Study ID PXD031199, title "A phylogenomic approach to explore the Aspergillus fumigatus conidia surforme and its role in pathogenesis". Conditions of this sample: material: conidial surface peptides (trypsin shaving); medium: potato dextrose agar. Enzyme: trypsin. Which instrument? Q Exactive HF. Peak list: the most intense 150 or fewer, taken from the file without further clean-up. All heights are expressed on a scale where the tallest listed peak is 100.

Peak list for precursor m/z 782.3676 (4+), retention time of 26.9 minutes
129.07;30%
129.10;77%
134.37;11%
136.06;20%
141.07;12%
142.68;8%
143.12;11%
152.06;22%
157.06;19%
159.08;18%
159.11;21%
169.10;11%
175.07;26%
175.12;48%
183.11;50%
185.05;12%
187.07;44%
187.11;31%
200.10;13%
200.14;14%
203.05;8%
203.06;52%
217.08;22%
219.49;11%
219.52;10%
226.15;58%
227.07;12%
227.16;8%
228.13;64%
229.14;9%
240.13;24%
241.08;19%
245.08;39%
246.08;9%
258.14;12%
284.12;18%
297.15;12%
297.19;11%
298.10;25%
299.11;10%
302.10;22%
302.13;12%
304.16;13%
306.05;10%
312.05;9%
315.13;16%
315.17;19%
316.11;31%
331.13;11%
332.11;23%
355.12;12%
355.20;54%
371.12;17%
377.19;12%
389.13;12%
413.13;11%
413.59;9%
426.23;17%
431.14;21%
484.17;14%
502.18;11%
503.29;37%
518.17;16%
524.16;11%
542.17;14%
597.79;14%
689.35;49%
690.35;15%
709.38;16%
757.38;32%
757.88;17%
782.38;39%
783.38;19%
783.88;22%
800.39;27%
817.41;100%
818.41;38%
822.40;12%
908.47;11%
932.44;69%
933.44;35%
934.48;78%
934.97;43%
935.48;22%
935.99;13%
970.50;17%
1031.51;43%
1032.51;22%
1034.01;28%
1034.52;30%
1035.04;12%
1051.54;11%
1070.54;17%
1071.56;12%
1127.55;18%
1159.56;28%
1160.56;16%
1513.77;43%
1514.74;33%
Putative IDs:
1. GAVSDEGEEDAGAAPKEPEKQVDQGEAKER	0.90
Modifications: none
Matched intensity: 54%
Precursor neutral mass: 3125.441 Da
Residues the ladder does not order: G1-A2, D5-A11, G12-A14, P15-E17, P18-K20, G25-E26, A27-K28
What each peak is: 129.07: b2+, 175.12: y1+, 200.10: internal-AGA, 200.14: a3+, 228.13: b3+, 229.14: b3+ 13C, 240.13: internal-AAP, 258.14: internal-AVS, 284.12: internal-VSD-H2O, 297.15: b4-H2O+, 297.19: internal-APK, 298.10: internal-EGE-H2O, 299.11: internal-EGE-H2O 13C, 302.10: internal-DEG, 302.13: internal-VSD, 304.16: y2+, 315.13: internal-QGE, 315.17: b4+, 316.11: internal-EGE, 332.11: internal-SDE, 355.20: internal-PKE, 389.13: internal-SDEG, 426.23: internal-APKE, 431.14: internal-DEGE, 503.29: y4+, 689.35: y6+, 690.35: y6+ 13C, 709.38: internal-PKEPEK, 757.38: y13++, 757.88: y13++ 13C, 800.39: y7-NH3+, 817.41: y7+, 932.44: y8+, 933.44: y8+ 13C, 934.48: y16++, 934.97: y16++ 13C, 935.48: y16++ 13C2, 1031.51: y9+, 1032.51: y9+ 13C, 1034.01: y19++, 1034.52: y19++ 13C, 1159.56: y10+, 1160.56: y10+ 13C, 1513.77: y13+